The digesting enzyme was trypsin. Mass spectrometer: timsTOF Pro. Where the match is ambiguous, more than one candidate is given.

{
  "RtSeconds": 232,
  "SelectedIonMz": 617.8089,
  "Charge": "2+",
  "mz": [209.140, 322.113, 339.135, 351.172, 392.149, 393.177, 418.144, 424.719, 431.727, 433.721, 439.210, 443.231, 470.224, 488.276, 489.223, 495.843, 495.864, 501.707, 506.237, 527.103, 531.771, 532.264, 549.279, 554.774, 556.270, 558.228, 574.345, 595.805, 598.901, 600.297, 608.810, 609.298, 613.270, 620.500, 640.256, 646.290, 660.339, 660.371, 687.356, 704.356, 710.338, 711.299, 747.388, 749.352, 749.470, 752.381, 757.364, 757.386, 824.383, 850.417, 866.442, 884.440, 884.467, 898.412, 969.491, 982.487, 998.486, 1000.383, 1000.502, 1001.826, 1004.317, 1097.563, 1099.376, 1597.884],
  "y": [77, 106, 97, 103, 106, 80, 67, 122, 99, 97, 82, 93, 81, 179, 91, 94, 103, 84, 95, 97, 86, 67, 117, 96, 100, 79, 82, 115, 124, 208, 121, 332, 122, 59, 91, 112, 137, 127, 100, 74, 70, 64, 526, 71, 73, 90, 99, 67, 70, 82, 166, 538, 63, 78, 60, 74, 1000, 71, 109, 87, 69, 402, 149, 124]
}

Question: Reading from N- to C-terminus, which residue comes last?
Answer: Arginine, symbol R.

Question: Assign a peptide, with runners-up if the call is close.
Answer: HVNHSATEALR - confident

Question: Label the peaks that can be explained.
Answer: 998.486: y9, 884.440: y8, 747.388: y7, 1097.563: y10, 609.298: precursor-NH3++, 488.276: y4, 866.442: y8-H2O, 608.810: precursor-H2O++, 549.279: y10++, 646.290: b6, 351.172: b3, 339.135: int NHS, 433.721: y8-H2O++, 470.224: b4-H2O, 558.228: b5-NH3, 209.140: a2

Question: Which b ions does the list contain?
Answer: b3 and b6.